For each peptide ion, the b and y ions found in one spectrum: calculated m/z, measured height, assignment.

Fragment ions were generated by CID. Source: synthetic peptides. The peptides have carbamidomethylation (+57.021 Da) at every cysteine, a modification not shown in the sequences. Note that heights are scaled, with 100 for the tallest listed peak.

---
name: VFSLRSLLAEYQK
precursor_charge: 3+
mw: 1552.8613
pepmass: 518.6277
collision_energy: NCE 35
mz_array: [219.621, 247.144, 319.661, 376.203, 402.242, 438.235, 458.784, 494.303, 554.311, 567.277, 610.854, 638.314, 654.370, 704.385, 727.904, 751.398, 803.477, 916.561]
intensity_array: [15, 15, 3, 5, 7, 3, 10, 3, 1, 6, 4, 17, 100, 2, 22, 12, 3, 1]
label: ["y3²⁺", "b2", "y5²⁺", "y6²⁺", "b7²⁺", "y3", "b8²⁺", "b9²⁺", "y9²⁺", "y4", "y10²⁺", "y5", "y11²⁺", "b12²⁺", "y12²⁺", "y6", "b7", "b8"]

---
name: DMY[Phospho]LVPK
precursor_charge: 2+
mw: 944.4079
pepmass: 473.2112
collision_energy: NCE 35
mz_array: [147.113, 228.663, 244.166, 247.075, 343.234, 350.177, 415.698, 456.318, 490.104, 603.188, 699.348, 702.257, 799.310]
intensity_array: [2, 2, 62, 13, 14, 1, 16, 18, 15, 29, 100, 44, 3]
label: ["y1", "y4²⁺", "y2", "b2", "y3", "y5²⁺", "y6²⁺", "y4", "b3", "b4", "y5", "b5", "b6"]

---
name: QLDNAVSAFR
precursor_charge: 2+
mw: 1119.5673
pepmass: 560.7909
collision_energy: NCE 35
mz_array: [175.119, 242.150, 322.187, 393.224, 471.220, 480.257, 496.762, 542.257, 579.325, 641.325, 650.362, 764.405, 879.432]
intensity_array: [4, 4, 22, 17, 9, 100, 17, 22, 65, 4, 13, 13, 22]
label: ["y1", "b2", "y2", "y3", "b4", "y4", "y9²⁺", "b5", "y5", "b6", "y6", "y7", "y8"]